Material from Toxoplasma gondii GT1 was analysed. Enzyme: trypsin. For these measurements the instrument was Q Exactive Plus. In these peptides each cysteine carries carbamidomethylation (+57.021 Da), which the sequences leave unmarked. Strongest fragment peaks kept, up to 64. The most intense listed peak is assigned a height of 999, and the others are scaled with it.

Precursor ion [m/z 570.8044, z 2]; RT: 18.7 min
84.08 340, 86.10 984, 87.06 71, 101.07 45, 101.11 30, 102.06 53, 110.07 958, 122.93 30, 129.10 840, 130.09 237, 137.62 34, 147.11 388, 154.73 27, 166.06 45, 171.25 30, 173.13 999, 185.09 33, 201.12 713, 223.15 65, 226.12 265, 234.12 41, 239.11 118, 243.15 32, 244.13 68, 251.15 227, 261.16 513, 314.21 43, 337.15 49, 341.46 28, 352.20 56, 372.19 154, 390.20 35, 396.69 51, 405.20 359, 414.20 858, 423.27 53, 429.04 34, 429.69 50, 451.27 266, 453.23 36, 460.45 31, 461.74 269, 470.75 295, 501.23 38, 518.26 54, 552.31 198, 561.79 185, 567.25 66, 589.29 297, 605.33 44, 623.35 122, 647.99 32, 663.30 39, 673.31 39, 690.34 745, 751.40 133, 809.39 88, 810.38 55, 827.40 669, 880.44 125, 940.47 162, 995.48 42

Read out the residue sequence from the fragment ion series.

In neutral form, the 2+ precursor at m/z 570.8044 has a mass of 1139.594 Da.

Start at 19.018 (water plus a proton) and follow the y series from the C-terminus:
y1 147.11: +128.09 = K
y2 261.16: +114.05 = N
y3 390.20: +129.04 = E
y4 518.26: +128.06 = Q
y5 589.29: +71.03 = A
y6 690.34: +101.05 = T
y7 827.40: +137.06 = H
y8 940.47: +113.07 = L/I
Remaining mass between the last y ion and MH+: 200.13 = a gap that may be L/I + S, or T + V (this step gives no order)

Here is the b series, read from the N-terminus and starting from a proton (1.007):
b2 201.12: +200.11 = a gap that may be L/I + S, or T + V (this step gives no order)
b3 314.21: +113.09 = L/I
b4 451.27: +137.06 = H
b5 552.31: +101.04 = T
b6 623.35: +71.04 = A
b7 751.40: +128.05 = Q
Difference between MH+ less water and the last b ion: 371.19 = unidentified residues

The steps fix (200.11 Da)LHTAQENK, where a mass stands for residues that they leave open. L = Leu or Ile.

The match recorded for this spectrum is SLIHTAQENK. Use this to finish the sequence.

200.11 Da is SL, whose residues add up to 200.116.
The peptide's calculated mass is 1139.593 Da.

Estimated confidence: 0.99
Annotation:
84.08 → immonium K-NH3
86.10 → immonium L/I
87.06 → immonium N
101.07 → immonium Q
101.11 → immonium K
102.06 → immonium E
110.07 → immonium H
129.10 → y1-H2O
130.09 → y1-NH3
147.11 → y1
173.13 → a2
201.12 → b2
223.15 → internal IH-CO
239.11 → internal HT
243.15 → y2-H2O
244.13 → y2-NH3
251.15 → internal IH
261.16 → y2
314.21 → b3
352.20 → internal IHT
372.19 → y3-H2O
390.20 → y3
405.20 → y7-H2O++
414.20 → y7++
423.27 → a4
451.27 → b4
461.74 → y8-H2O++
470.75 → y8++
501.23 → y4-NH3
518.26 → y4
552.31 → b5
561.79 → prec-H2O++
589.29 → y5
605.33 → b6-H2O
623.35 → b6
673.31 → y6-NH3
690.34 → y6
751.40 → b7
809.39 → y7-H2O
810.38 → y7-NH3
827.40 → y7
940.47 → y8